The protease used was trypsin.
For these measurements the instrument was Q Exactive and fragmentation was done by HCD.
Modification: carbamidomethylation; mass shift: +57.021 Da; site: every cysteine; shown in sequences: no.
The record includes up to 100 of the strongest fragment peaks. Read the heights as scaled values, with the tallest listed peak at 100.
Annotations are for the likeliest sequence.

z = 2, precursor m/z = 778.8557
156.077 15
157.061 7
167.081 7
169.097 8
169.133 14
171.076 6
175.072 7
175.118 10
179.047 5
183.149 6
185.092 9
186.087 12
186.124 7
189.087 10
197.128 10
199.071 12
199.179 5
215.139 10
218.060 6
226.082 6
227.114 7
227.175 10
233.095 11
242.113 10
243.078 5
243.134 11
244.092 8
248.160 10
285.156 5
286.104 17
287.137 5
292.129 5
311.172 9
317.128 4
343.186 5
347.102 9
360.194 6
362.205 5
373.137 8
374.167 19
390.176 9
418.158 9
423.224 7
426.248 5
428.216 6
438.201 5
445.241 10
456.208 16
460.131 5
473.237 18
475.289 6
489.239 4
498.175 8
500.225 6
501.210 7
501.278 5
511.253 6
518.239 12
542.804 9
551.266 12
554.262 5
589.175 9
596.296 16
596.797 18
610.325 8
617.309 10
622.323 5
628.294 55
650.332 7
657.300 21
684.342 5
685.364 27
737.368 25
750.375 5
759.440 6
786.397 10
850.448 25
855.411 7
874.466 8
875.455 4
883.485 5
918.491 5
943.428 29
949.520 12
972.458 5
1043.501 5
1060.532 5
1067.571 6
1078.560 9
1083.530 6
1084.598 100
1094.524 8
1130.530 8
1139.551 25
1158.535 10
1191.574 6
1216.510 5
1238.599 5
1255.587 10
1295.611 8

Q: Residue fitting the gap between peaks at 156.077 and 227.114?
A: Subtraction gives 71.037, which matches the residue mass of alanine (A) (71.037).

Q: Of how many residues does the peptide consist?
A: It has 13 residues.

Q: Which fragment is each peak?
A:
| m/z | ion |
|---|---|
| 156.077 | y1 +H |
| 227.114 | y2 +A |
| 390.176 | y3 +Y |
| 518.239 | y4 +Q |
| 617.309 | y5 +V |
| 943.428 | y7 +YY |
| 1139.551 | y9 +PV |
| 175.072 | b2 +SS |
| 418.158 | b4 +EN |
| 500.225 | y4-H2O |
| 501.210 | y4-NH3 |
| 157.061 | b2-H2O |
| 286.104 | b3-H2O |
| 498.175 | b5-NH3 |

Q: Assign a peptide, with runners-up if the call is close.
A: SSENPVYYVQYAH (high, 99%)

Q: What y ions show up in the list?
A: y1, y2, y3, y4, y5, y7 and y9.